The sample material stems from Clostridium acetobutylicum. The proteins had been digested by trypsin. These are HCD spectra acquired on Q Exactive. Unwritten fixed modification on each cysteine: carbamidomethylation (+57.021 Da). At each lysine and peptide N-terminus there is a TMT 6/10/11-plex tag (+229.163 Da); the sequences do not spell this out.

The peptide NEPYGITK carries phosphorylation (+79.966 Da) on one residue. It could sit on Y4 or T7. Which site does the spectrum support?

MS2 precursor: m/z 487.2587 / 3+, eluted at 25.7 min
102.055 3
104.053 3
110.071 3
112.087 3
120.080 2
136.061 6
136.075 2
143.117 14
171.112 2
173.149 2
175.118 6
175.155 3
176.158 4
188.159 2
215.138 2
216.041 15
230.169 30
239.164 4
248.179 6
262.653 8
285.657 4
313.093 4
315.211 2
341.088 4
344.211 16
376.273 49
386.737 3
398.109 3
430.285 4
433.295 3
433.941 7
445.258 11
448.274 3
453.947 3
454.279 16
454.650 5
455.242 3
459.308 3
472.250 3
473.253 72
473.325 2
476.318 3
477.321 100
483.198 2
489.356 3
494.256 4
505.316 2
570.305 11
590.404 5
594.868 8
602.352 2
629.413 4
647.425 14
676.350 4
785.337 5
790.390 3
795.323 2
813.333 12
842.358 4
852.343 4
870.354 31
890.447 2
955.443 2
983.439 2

The site is Y4, and the peptide is written NEPY(+79.97)GITK. The site that agrees with y2 at 477.321, y4 at 647.425 and b5 at 870.354 is Y4 and not T7.

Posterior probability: 0.99
Peak annotations:
102.055,immonium E
136.075,immonium Y
143.117,int. GI-28
171.112,int. GI
215.138,int. IT
216.041,immonium Y(ph)
230.169,cleaved tag
239.164,y2^2+
313.093,int. PY(+79.97)-28
315.211,y4-18^2+
341.088,int. PY(+79.97)
344.211,b1
376.273,y1
398.109,int. PY(+79.97)G
445.258,a2
455.242,b2-18
459.308,y2-18
473.253,b2
477.321,y2
494.256,y6^2+
570.305,b3
590.404,y3
629.413,y4-18
647.425,y4
785.337,a4
795.323,b4-18
813.333,b4
842.358,a5
852.343,b5-18
870.354,b5
890.447,y5
955.443,a6
983.439,b6